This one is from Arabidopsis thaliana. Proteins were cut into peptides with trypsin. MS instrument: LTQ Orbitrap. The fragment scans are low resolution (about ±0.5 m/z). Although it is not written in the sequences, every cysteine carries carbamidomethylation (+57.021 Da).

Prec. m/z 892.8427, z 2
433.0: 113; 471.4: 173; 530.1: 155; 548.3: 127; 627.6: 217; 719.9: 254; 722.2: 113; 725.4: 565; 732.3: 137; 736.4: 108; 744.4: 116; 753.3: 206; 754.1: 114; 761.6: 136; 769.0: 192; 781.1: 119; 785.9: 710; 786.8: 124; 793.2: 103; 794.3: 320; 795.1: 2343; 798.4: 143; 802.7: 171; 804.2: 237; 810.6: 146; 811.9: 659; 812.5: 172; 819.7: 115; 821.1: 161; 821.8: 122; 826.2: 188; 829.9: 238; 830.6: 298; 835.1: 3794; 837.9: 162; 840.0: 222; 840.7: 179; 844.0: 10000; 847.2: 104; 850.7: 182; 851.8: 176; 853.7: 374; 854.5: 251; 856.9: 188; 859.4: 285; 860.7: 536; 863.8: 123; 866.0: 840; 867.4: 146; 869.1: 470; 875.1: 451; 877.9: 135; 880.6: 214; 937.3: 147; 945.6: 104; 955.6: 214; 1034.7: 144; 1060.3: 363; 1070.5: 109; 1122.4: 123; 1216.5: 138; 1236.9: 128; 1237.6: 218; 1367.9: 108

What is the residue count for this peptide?
15 amino acid residues.

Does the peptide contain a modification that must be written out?
Yes; oxidation on M1, phosphorylation on S6 and phosphorylation on S14.

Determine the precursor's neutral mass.
1783.671 Da, from (m/z − 1.00728) × 2.

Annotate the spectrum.
* 627.6 = y6-H3PO4
* 719.9 = y13-H3PO4 2+
* 725.4 = y6
* 732.3 = b7-H3PO4
* 844.0 = precursor-H3PO4 2+
* 955.6 = y8
* 1060.3 = b9
* 1237.6 = y10

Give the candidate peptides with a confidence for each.
M[Oxidation]TAIDS[Phospho]DDDGVVRS[Phospho]K (99%)

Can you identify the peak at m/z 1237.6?
Assignment for m/z 1237.6: y10, i.e. the last 10 residues (SDDDGVVRSK), charge 1+.